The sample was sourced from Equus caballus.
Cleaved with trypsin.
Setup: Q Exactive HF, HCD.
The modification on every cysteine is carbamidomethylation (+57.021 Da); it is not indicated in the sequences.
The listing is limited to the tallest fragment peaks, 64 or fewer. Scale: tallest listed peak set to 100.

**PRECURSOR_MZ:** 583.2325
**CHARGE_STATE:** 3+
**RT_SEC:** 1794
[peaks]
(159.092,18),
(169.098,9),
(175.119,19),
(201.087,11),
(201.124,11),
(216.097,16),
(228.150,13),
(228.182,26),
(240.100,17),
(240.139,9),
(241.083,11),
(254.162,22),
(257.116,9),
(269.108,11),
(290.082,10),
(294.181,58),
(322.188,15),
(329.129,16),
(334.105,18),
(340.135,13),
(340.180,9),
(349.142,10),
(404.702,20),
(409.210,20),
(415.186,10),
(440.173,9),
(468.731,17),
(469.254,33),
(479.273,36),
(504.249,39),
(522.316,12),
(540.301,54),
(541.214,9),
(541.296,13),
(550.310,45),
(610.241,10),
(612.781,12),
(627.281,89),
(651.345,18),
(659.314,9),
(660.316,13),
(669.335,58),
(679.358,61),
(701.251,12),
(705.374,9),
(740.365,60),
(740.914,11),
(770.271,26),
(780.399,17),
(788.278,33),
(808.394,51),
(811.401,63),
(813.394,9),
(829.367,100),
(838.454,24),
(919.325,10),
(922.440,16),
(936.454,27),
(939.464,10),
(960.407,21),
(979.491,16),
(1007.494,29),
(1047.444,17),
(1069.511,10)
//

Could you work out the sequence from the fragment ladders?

Neutral mass 1746.676 Da (precursor m/z 583.2325, 3+).

Stepping through the y ions from the C-terminus, beginning from water plus a proton (19.018):
y1 175.119: +156.101 = R
y2 322.188: +147.069 = F
y3 469.254: +147.066 = F
y4 540.301: +71.047 = A
y5 669.335: +129.034 = E
y6 829.367: +160.032 = C(+57.02)
y7 960.407: +131.040 = M
y8 1047.444: +87.037 = S
Whole peptide (MH+) minus the last y ion: 700.24 = a gap, not read here

Start at 1.007 (a proton) and follow the b series from the N-terminus:
b2 269.108: +268.101 = maybe H + M; order not shown
b4 440.173: +171.065 = maybe G + N; order not shown
b5 541.214: +101.041 = T
b6 701.251: +160.037 = C(+57.02)
b7 788.278: +87.027 = S
b8 919.325: +131.047 = M

Putting the steps together: (268.101 Da)(171.065 Da)TCSMCEAFFR. This is not a full sequence.

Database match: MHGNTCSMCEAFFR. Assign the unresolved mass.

The gap of 268.101 is MH, calculated 268.099.
The gap of 171.065 is GN, calculated 171.064.
Its calculated mass is 1746.673 Da, and the precursor gives 1746.676.

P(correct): 0.99
Interpreted peaks: 175.119 y_1; 322.188 y_2; 469.254 y_3; 540.301 y_4; 669.335 y_5; 829.367 y_6; 415.186 y_6++; 960.407 y_7; 1047.444 y_8; 269.108 b_2; 440.173 b_4; 541.214 b_5; 701.251 b_6; 788.278 b_7; 919.325 b_8; 770.271 b_7-H2O
Probable second peptide in the scan: RPPQAEEQALSMDFK, charge 3, m/z 582.95; its peaks: 254.162 b_2; 294.181 y_2; 409.210 y_3; 479.273 b_4; 550.310 b_5; 627.281 y_5; 679.358 b_6; 740.365 y_6; 808.394 b_7; 811.401 y_7; 936.454 b_8; 939.464 y_8; 1007.494 b_9